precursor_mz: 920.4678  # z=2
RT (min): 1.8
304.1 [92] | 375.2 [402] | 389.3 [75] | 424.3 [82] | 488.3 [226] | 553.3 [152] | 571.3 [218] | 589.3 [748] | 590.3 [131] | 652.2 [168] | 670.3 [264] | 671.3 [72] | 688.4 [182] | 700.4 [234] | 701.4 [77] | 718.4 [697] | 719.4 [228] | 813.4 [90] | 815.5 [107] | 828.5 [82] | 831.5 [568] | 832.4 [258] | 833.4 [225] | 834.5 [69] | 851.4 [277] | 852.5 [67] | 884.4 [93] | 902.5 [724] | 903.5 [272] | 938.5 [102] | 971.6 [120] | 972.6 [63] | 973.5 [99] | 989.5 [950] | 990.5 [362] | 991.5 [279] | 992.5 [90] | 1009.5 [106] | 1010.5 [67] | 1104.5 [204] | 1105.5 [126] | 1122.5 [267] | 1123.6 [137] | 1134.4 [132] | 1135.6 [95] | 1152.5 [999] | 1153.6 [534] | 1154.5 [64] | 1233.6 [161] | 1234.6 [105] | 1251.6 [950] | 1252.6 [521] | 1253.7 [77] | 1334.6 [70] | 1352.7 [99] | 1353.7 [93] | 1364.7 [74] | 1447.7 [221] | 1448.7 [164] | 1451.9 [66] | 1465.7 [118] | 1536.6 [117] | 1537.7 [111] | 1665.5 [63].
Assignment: STAESIVYSALETLAQ[Deamidated]R [98%]
Monoisotopic mass: 1838.9262 Da | Cleavages seen: 11 of 16 | Order taken from the database: S1-E4, E12-T13, Q16-R17
Marked peaks:
* 304.1 = y2+
* 375.2 = y3+
* 488.3 = y4+
* 718.4 = y6+
* 831.5 = y7+
* 902.5 = y8+
* 989.5 = y9+
* 1152.5 = y10+
* 1251.6 = y11+
* 1364.7 = y12+
* 1451.9 = y13+
* 389.3 = b4+
* 688.4 = b7+
* 851.4 = b8+
* 938.5 = b9+
* 1009.5 = b10+
* 1122.5 = b11+
* 1352.7 = b13+
* 1465.7 = b14+
* 700.4 = y6-H2O+
* 813.4 = y7-H2O+
* 884.4 = y8-H2O+
* 971.6 = y9-H2O+
* 670.3 = b7-H2O+
* 1104.5 = b11-H2O+
* 1334.6 = b13-H2O+
* 1447.7 = b14-H2O+
* 571.3 = b6-H2O+ or y5-H2O+
* 589.3 = y5+ or b6+
* 1233.6 = b12-H2O+ or y11-H2O+
* 719.4 = y6+ 13C
* 832.4 = y7+ 13C
* 852.5 = b8+ 13C
* 903.5 = y8+ 13C
* 972.6 = y9-H2O+ 13C
* 990.5 = y9+ 13C
* 1010.5 = b10+ 13C
* 1105.5 = b11-H2O+ 13C
* 1123.6 = b11+ 13C
* 1153.6 = y10+ 13C
* 1252.6 = y11+ 13C
* 1353.7 = b13+ 13C
* 1448.7 = b14-H2O+ 13C

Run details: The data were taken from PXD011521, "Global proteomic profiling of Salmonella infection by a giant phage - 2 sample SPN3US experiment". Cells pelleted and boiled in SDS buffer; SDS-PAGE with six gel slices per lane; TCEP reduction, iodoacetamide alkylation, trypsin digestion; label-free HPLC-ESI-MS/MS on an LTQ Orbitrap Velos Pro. Digested with trypsin. Source instrument: LTQ Orbitrap Velos. Fragment masses are of low resolution, good to about 0.5 m/z.